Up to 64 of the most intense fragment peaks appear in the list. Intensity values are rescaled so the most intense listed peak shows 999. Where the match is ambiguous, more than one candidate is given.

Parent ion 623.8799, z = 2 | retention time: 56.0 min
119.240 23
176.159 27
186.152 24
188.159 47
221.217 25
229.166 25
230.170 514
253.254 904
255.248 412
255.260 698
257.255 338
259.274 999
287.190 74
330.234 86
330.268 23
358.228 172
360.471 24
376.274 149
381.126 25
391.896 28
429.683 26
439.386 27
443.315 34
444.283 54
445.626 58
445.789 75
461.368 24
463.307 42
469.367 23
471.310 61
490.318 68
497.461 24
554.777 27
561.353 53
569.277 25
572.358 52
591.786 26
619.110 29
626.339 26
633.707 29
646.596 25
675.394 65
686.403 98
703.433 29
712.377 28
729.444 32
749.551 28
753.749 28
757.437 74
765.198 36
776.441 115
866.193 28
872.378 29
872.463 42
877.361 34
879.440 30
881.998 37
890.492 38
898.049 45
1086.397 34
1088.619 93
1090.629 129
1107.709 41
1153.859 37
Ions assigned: 376.274 is y1 +K[TMT6plex] | 490.318 is y2 +N | 561.353 is y3 +A | 675.394 is y4 +N | 776.441 is y5 +T | 287.190 is b1 +[TMT6plex]-G | 358.228 is b2 +A | 471.310 is b3 +I | 572.358 is b4 +T | 686.403 is b5 +N | 757.437 is b6 +A | 330.234 is a2 | 443.315 is a3 | 729.444 is a6 | 230.170 is intact tag
Peptide matches:
#1 [TMT6plex]-GAITNANK[TMT6plex]: near certain
Modified residues: a TMT 6/10/11-plex tag on the N-terminus and a TMT 6/10/11-plex tag on K8
Molecular formula: C48[13C]8H97N13[15N]2O16
Calculated mass: 1245.7447 Da
Mass error: +0.5 ppm
Explained intensity: 25%
Bonds covered: 7 of 7
Source protein: Acetyl-CoA hydrolase (MGAL_10B032800, A0A8B6EXG2)
Location: 1051-1058
Organism: Mytilus galloprovincialis
Order taken from the database: none

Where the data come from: Taxonomy: Mytilus galloprovincialis. Sample details: run type: fraction series; material: hemocytes; tmt mix: 5 control and 5 Vibrio splendidus infected pools; fraction: high pH fraction 5. Proteolysis: trypsin. MS/MS acquired on LTQ Orbitrap Elite.